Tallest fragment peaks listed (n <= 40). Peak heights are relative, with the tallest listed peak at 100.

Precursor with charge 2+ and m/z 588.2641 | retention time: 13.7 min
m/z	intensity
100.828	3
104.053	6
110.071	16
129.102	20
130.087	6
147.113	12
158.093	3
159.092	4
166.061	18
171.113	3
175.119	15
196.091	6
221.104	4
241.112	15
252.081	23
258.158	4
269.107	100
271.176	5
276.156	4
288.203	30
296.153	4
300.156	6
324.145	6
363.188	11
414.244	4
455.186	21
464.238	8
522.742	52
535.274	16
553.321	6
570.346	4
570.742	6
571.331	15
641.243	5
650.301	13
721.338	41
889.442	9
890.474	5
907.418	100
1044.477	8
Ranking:
* MHWADATSEK (prob. 0.99)
Modifications: none
Theoretical neutral mass: 1174.5077 Da
Precursor neutral mass: 1174.514 Da
Residues whose order the peaks leave open: none
Explained peaks:
104.05  immonium M
110.07  immonium H
129.10  y1-H2O
130.09  y1-NH3
147.11  y1
159.09  immonium W
241.11  a2
269.11  b2
276.16  y2
296.15  internal-HW-CO
324.15  internal-HW
363.19  y3
455.19  b3
464.24  y4
522.74  y9 2+
535.27  y5
650.30  y6
721.34  y7
907.42  y8
1044.48  y9

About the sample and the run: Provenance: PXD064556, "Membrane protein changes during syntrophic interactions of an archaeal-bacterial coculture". Species listed for the study: Nitratidesulfovibrio vulgaris str. Hildenborough and Methanococcus maripaludis S2. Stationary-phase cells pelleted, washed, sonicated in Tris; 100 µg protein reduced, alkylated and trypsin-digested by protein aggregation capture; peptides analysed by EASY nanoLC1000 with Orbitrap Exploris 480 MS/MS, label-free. Conditions of this sample: treatment: monoculture; material: whole cells; medium: CCMA medium, anaerobic, 37 °C; time: stationary phase. Digestion: trypsin. The instrument was Orbitrap Exploris 480, and the fragmentation method was HCD.